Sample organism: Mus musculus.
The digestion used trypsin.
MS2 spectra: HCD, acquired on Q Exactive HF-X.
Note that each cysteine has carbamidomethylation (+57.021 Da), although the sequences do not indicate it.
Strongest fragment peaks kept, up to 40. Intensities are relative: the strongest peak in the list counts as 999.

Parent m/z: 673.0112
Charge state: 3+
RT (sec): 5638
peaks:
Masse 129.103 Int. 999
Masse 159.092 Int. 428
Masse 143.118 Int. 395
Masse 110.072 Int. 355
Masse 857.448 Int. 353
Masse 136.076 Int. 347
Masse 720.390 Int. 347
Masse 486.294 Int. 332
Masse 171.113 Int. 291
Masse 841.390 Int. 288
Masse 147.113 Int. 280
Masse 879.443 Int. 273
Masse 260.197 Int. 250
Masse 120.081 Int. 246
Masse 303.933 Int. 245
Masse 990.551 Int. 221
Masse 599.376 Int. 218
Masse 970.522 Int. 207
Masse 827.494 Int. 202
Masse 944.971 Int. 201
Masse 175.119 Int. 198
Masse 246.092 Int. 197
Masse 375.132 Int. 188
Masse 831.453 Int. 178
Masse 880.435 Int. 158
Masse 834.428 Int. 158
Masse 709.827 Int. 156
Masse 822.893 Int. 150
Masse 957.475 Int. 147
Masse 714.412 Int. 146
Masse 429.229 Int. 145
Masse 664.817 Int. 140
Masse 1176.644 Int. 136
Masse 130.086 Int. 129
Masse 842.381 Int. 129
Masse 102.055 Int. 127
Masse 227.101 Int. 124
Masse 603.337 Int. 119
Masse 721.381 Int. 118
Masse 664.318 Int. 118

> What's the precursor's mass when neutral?
Neutral mass: 2016.012 Da; formula: (m/z − 1.00728) × 3.

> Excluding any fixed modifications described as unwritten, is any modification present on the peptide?
No modification to report.

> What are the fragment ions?
147.113: y1, 260.197: y2, 486.294: y4, 599.376: y5, 714.412: y6, 827.494: y7, 990.551: y8, 1176.644: y9, 822.893: y13^2, 879.443: y14^2, 944.971: y15^2, 841.390: b7, 709.827: b11^2, 129.103: y1-H2O, 130.086: y1-NH3, 227.101: int PE, 102.055: imm. E, 110.072: imm. H, 136.076: imm. Y, 159.092: imm. W

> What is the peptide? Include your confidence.
#1 KMISDEHWYLDLPELK	99%

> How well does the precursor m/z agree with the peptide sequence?
Using the theoretical m/z of 673.0082, one obtains an error of +4.5 ppm.